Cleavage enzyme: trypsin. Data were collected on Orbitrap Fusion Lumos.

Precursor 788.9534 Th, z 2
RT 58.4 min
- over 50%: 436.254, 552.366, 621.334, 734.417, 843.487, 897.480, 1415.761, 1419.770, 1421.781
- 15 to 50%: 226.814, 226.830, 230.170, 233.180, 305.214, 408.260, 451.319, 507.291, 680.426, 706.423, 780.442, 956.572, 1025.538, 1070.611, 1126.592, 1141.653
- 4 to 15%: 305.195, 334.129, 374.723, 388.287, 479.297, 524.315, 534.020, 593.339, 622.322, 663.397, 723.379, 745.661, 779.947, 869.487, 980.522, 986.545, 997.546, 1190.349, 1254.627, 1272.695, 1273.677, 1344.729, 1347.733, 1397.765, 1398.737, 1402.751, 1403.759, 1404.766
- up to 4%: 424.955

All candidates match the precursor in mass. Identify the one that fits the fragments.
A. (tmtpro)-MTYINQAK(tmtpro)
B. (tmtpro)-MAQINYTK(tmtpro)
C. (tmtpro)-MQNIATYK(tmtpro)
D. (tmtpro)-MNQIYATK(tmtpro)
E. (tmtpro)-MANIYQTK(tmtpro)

Candidate E. Matches (b and y ions) = 4 for A, 8 for B, 4 for C, 6 for D and 14 for E.

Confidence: firm
Fragment matches:
mz,ion
451.32,y1
552.37,y2
680.43,y3
843.49,y4
956.57,y5
1070.61,y6
1141.65,y7
436.25,b1
507.29,b2
621.33,b3
734.42,b4
897.48,b5
1025.54,b6
1126.59,b7
663.40,y3-NH3
408.26,a1
479.30,a2
593.34,a3
706.42,a4
869.49,a5
997.55,a6
779.95,parent-H2O^2
780.44,parent-NH3^2
305.21,whole tag